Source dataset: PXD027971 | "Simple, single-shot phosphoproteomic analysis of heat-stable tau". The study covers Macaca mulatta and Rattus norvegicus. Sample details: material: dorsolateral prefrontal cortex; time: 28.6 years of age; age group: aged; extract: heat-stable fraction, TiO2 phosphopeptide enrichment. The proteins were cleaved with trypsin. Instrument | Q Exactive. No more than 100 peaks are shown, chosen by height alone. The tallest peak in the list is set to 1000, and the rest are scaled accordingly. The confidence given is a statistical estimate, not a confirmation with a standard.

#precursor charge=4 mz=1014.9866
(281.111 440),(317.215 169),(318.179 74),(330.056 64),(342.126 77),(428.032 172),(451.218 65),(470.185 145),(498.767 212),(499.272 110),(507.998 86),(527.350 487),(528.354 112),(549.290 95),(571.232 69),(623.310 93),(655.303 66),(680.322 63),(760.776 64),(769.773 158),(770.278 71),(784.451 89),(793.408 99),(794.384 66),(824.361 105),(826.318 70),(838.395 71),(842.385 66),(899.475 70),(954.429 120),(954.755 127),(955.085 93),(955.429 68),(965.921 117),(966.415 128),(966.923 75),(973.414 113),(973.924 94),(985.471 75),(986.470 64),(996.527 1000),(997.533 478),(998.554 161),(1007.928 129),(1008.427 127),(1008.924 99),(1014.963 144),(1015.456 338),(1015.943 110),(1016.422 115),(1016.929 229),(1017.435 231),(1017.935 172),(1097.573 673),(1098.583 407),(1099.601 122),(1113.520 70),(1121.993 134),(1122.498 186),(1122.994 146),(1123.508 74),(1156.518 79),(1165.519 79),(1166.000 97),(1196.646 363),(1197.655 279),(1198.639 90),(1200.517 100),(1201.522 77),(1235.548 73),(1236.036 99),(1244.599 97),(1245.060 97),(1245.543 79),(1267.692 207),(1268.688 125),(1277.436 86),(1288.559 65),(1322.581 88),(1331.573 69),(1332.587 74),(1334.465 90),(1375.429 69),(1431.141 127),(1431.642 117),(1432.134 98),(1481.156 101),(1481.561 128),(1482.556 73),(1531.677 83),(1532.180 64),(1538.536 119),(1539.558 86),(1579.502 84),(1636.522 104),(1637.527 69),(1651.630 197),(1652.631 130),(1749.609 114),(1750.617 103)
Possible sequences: {"KHEEVSQFKEEGDASEDSPLSSASSQAVTPDEQPILGK": 0.90}
Modifications: none
Molecular formula: C171H270N46O68
Mass error: +2.2 ppm
Matched intensity: 60%
Bond coverage: 16 of 37
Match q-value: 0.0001
Measured neutral mass: 4055.917 Da
Residues whose order the peaks leave open: K1-V5, S6-Q7, K9-D17, P19-L20, S22-S25, E32-Q33, P34-I35, L36-K38
Peak labels: 317.215 (y3 +LGK), 527.350 (y5 +PI), 784.451 (y7 +EQ), 899.475 (y8 +D), 996.527 (y9 +P), 498.767 (y9^2), 1097.573 (y10 +T), 549.290 (y10^2), 1196.646 (y11 +V), 1267.692 (y12 +A), 623.310 (b5), 838.395 (b7 +SQ), 985.471 (b8 +F), 973.414 (b17^2), 1016.929 (b18^2 +S), 1121.993 (b20^2 +PL), 1165.519 (b21^2 +S), 1331.573 (b25^2), 1431.141 (b27^2 +QA), 954.429 (b27^3), 842.385 (b15-H2O^2), 1007.928 (b18-H2O^2), 1156.518 (b21-H2O^2), 1200.517 (b22-NH3^2), 1235.548 (b23-H2O^2), 1322.581 (b25-H2O^2), 342.126 (int. PDE), 470.185 (int. PDEQ), 680.322 (int. PDEQPI), 499.272 (y9^2 iso1), 528.354 (y5 iso1), 954.755 (b27^3 iso1), 955.085 (b27^3 iso2), 973.924 (b17^2 iso1), 986.470 (b8 iso1), 997.533 (y9 iso1), 1008.427 (b18-H2O^2 iso1), 1008.924 (b18-H2O^2 iso2), 1017.435 (b18^2 iso1), 1017.935 (b18^2 iso2), 1098.583 (y10 iso1), 1122.498 (b20^2 iso1), 1122.994 (b20^2 iso2), 1197.655 (y11 iso1), 1268.688 (y12 iso1), 1431.642 (b27^2 iso1), 1432.134 (b27^2 iso2)